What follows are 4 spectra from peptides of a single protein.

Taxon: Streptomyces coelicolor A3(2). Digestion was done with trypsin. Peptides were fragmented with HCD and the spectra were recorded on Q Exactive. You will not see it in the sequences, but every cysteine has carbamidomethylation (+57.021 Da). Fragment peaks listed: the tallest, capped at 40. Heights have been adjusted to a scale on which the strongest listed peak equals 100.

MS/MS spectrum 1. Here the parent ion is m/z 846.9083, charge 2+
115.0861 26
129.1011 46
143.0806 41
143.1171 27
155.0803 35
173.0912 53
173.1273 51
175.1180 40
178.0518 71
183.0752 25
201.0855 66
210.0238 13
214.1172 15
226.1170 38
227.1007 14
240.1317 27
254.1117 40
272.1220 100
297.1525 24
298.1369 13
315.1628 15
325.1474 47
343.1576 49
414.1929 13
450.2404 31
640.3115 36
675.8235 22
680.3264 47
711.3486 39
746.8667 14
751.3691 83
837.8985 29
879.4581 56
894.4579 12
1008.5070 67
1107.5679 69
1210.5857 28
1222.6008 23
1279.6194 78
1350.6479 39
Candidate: EAAAAGDVEKATEFQR, 0.99
Assigned peaks:
175.1180,y1
450.2404,y3
680.3264,y5
751.3691,y6
879.4581,y7
1008.5070,y8
1107.5679,y9
1222.6008,y10
1279.6194,y11
640.3115,y11++
1350.6479,y12
675.8235,y12++
711.3486,y13++
746.8667,y14++
201.0855,b2
272.1220,b3
343.1576,b4
414.1929,b5
183.0752,b2-H2O
254.1117,b3-H2O
325.1474,b4-H2O
173.0912,a2
315.1628,a4
837.8985,p-H2O++
115.0861,internal AA-CO
143.0806,internal AA
214.1172,internal AAA

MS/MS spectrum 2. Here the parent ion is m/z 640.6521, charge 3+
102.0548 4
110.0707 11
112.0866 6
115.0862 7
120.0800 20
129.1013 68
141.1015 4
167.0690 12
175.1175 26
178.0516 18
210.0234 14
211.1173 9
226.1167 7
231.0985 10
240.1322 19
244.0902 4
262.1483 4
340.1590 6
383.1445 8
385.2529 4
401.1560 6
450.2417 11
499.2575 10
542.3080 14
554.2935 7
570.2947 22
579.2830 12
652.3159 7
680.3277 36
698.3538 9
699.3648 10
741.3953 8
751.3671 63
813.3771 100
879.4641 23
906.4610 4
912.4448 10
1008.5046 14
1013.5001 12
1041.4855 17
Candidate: AREAAAAGDVEKATEFQR, 0.99
Assigned peaks:
175.1175,y1
450.2417,y3
579.2830,y4
680.3277,y5
751.3671,y6
879.4641,y7
1008.5046,y8
554.2935,y9++
499.2575,b5
570.2947,b6
698.3538,b8
813.3771,b9
912.4448,b10
1041.4855,b11
211.1173,b2-NH3
340.1590,b3-NH3
244.0902,internal AGD
102.0548,Imm-E
112.0866,Imm-R-NH3
120.0800,Imm-F

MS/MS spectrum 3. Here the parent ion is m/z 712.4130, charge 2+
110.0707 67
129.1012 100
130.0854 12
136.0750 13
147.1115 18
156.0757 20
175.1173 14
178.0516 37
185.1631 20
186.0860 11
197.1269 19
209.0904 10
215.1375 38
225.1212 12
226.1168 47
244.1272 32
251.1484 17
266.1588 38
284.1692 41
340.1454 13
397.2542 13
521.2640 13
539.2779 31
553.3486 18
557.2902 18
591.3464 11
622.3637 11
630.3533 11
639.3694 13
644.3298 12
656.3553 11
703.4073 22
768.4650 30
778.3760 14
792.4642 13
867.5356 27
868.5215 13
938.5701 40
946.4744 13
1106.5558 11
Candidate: ELDKAVSKGVIHK, 0.99
Assigned peaks:
147.1115,y1
284.1692,y2
397.2542,y3
553.3486,y5
768.4650,y7
867.5356,y8
938.5701,y9
591.3464,y11++
557.2902,b5
656.3553,b6
129.1012,y1-H2O
130.0854,y1-NH3
266.1588,y2-H2O
225.1212,b2-H2O
340.1454,b3-H2O
539.2779,b5-H2O
630.3533,b12-H2O++
215.1375,a2
703.4073,p-H2O++
244.1272,internal DK
251.1484,internal IH
110.0707,Imm-H

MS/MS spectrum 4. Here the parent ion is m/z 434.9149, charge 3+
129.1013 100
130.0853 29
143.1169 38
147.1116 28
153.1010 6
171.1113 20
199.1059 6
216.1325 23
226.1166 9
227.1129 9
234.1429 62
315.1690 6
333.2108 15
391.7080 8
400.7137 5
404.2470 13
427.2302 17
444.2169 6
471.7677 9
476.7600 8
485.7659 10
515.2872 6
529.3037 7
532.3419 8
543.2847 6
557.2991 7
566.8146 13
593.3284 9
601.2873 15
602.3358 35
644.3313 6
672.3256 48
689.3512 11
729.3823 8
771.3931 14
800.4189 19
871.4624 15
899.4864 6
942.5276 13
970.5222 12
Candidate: VASRELDKAVSK, 0.99
Assigned peaks:
147.1116,y1
234.1429,y2
333.2108,y3
404.2470,y4
532.3419,y5
566.8146,y10++
602.3358,y11++
171.1113,b2
543.2847,b5
771.3931,b7
899.4864,b8
970.5222,b9
485.7659,b9++
129.1013,y1-H2O
130.0853,y1-NH3
216.1325,y2-H2O
593.3284,y11-H2O++
153.1010,b2-H2O
476.7600,b9-H2O++
143.1169,a2
515.2872,a5
942.5276,a9
444.2169,internal ASRE

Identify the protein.
Small ribosomal subunit protein bS20 (rpsT, Q9RDM3).

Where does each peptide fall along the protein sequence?
AREAAAAGDVEKATEFQR (35-52), EAAAAGDVEKATEFQR (37-52), VASRELDKAVSK (53-64), ELDKAVSKGVIHK (57-69).

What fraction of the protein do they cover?
Coverage 40% (35/88 residues).